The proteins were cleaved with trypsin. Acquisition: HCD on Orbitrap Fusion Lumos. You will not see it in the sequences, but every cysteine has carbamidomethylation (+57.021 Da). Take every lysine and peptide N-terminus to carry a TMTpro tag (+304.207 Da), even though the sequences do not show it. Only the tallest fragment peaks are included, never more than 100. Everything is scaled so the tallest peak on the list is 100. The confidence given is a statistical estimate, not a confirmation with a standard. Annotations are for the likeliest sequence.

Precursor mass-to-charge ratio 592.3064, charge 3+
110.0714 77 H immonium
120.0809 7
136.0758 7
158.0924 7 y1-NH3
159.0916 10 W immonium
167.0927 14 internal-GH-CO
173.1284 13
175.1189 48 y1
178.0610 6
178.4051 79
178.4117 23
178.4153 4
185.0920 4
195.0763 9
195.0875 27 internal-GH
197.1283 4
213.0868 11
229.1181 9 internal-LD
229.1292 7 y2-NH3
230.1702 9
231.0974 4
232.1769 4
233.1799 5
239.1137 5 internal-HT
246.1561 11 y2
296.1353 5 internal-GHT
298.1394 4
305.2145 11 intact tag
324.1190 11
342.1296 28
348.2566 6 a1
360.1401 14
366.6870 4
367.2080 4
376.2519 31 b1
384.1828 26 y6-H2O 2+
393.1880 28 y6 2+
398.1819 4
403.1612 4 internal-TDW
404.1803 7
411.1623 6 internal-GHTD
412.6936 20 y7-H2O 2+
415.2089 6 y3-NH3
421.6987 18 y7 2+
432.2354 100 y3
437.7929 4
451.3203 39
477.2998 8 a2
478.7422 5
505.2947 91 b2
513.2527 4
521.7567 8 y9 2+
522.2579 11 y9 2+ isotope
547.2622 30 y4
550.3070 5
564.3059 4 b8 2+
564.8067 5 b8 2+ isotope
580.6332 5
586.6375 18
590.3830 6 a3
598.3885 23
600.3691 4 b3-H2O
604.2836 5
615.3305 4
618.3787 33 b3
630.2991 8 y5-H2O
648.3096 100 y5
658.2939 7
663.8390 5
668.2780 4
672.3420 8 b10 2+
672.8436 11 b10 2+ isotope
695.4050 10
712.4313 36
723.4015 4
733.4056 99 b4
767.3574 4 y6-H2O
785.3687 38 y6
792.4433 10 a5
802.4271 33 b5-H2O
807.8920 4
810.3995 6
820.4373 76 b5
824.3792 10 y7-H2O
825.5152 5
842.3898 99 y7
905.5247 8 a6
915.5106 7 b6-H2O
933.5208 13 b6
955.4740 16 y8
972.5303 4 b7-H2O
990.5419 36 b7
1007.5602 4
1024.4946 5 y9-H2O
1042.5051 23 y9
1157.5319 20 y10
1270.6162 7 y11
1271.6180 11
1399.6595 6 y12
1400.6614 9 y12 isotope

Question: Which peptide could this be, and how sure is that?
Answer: AELDSLGHTDWAR (0.99)

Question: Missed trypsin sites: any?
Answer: No, none.

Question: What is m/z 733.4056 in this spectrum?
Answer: The peak at m/z 733.4056 belongs to b4, i.e. the first 4 residues (AELD), charge 1+.